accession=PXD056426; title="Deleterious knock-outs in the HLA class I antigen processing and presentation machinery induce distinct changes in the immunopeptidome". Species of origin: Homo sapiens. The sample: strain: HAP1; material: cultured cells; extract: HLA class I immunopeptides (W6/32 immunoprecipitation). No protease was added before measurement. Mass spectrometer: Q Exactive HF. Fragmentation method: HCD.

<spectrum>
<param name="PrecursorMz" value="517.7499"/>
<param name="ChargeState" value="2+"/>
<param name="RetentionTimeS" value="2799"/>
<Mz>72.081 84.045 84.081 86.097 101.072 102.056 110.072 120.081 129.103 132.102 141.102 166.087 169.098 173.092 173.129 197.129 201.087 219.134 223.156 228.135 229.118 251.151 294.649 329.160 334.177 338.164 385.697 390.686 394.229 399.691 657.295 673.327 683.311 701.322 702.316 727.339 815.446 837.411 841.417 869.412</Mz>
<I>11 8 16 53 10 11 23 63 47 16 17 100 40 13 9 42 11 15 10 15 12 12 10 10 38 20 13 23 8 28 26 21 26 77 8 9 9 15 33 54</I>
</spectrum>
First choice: AEERGGTPAF
Conf.: 0.90
Mods: none; Bonds covered: 4 of 9; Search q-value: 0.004; From protein: PDZ and LIM domain protein 2 (PDLIM2, Q96JY6); Taxon: Homo sapiens; Neutral mass: 1033.485 Da
Annotation: 166.09 = y1; 334.18 = y3; 201.09 = b2; 701.32 = b7; 399.69 = b8^2; 869.41 = b9; 683.31 = b7-H2O; 390.69 = b8-H2O^2; 173.09 = a2; 673.33 = a7; 841.42 = a9; 141.10 = internal-PA-CO; 169.10 = internal-PA; 84.05 = Imm-E-H2O; 102.06 = Imm-E; 120.08 = Imm-F